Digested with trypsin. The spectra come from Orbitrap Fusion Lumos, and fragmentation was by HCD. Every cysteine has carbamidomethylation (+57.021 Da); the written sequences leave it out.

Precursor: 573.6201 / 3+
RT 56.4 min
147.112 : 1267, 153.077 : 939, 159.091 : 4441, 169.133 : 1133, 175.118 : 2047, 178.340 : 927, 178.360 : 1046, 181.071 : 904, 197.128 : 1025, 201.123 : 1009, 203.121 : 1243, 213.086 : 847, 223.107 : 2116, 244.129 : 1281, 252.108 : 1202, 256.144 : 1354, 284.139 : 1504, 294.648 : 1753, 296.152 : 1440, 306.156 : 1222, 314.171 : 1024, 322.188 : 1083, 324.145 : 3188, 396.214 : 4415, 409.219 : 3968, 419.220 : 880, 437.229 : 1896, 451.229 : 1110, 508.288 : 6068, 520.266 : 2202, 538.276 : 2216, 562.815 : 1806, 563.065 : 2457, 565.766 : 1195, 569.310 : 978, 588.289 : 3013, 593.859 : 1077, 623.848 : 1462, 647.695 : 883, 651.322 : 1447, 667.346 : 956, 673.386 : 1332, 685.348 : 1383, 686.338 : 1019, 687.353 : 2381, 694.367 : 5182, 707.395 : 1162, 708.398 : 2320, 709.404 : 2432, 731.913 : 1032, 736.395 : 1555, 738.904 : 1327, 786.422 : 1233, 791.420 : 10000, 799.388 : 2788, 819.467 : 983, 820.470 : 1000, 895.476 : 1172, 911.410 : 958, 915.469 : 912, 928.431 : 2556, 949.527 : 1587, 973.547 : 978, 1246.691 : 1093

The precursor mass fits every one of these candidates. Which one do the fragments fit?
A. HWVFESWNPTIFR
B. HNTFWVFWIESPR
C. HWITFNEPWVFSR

HWITFNEPWVFSR (C).

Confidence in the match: 99%
Assignments: 159.091 = W immonium, 175.118 = y1, 256.144 = int. PW-28, 284.139 = int. PW, 296.152 = a2, 324.145 = b2, 396.214 = y6^2, 409.219 = y3, 419.220 = b3-18, 437.229 = b3, 508.288 = y4, 520.266 = b4-18, 538.276 = b4, 685.348 = b5, 694.367 = y5, 791.420 = y6, 799.388 = b6, 911.410 = b7-17, 928.431 = b7